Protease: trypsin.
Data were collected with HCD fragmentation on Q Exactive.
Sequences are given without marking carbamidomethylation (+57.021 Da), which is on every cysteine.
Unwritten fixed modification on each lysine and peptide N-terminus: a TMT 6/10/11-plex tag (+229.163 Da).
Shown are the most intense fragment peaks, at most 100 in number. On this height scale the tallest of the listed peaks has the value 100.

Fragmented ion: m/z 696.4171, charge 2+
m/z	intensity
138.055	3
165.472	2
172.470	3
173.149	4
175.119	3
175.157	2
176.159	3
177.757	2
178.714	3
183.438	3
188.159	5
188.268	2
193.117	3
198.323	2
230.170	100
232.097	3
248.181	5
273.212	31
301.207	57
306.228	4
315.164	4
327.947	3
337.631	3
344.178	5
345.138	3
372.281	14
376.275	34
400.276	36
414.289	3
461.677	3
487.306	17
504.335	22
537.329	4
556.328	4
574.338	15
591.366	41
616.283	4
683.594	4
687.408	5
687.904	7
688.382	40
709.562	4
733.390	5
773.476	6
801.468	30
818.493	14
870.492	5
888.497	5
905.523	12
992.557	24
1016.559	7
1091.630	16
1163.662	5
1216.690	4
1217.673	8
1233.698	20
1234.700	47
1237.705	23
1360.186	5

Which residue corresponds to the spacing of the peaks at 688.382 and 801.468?
For a gap of 113.086, the match is leucine or isoleucine (L/I), with residue mass 113.084.

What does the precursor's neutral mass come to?
Neutral mass: 1390.820 Da; formula: (m/z − 1.00728) × 2.

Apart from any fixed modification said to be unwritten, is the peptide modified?
The answer is no.

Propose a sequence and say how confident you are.
1. AVSSNISQK | confident

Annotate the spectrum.
cleaved tag = 230.170; a1+ = 273.212; b1+ = 301.207; internal SNI = 315.164; a2+ = 372.281; y1+ = 376.275; b2+ = 400.276; b3+ = 487.306; y2+ = 504.335; b4-H2O+ = 556.328; b4+ = 574.338; y3+ = 591.366; precursor-H2O++ = 687.408; precursor-NH3++ = 687.904; b5+ = 688.382; a6+ = 773.476; b6+ = 801.468; y5+ = 818.493; b7-H2O+ = 870.492; b7+ = 888.497; y6+ = 905.523; y7+ = 992.557; b8+ = 1016.559; y8+ = 1091.630

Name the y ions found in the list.
y1, y2, y3, y5, y6, y7 and y8.

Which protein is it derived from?
Intermembrane lipid transfer protein VPS13C (VPS13C, Q709C8), residues 1586 to 1594.